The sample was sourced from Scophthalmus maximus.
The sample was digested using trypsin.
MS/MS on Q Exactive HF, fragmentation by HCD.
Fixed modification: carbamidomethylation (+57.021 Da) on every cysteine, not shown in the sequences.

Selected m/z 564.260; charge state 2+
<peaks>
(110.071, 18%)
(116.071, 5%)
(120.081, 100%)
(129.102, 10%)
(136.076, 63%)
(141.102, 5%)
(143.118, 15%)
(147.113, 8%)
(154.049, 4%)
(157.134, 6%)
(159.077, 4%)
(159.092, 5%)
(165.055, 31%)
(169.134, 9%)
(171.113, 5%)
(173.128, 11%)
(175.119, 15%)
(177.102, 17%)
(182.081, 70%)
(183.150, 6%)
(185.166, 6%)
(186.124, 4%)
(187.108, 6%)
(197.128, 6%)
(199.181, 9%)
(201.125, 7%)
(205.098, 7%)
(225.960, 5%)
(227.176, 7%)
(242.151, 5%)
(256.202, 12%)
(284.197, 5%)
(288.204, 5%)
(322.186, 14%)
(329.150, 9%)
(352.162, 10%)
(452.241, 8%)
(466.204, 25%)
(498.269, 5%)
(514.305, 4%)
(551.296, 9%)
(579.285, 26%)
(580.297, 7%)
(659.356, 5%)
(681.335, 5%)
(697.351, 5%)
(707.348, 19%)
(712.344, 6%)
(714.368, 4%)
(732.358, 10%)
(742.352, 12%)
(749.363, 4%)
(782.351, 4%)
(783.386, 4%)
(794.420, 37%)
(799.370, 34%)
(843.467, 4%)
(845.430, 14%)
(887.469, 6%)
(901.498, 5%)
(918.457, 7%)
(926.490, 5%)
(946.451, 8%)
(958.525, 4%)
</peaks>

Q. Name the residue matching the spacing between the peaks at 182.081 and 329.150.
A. The interval measures 147.069 and matches phenylalanine (F), residue mass 147.068.

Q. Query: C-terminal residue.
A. Tyrosine (Y)

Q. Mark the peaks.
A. y1+ at 182.081, y2+ at 329.150, b3+ at 352.162, b4+ at 466.204, b5+ at 579.285, b6+ at 742.352, b7+ at 799.370, b8+ at 946.451, b7-NH3+ at 782.351, a2+ at 187.108, a5+ at 551.296, int(GF-CO) at 177.102, int(GF) at 205.098, immonium H at 110.071, immonium F at 120.081, immonium Y at 136.076

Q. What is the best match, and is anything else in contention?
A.
#1 DVHNLYGFY, 99%

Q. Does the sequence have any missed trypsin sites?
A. Zero.

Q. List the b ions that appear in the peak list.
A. b3, b4, b5, b6, b7 and b8.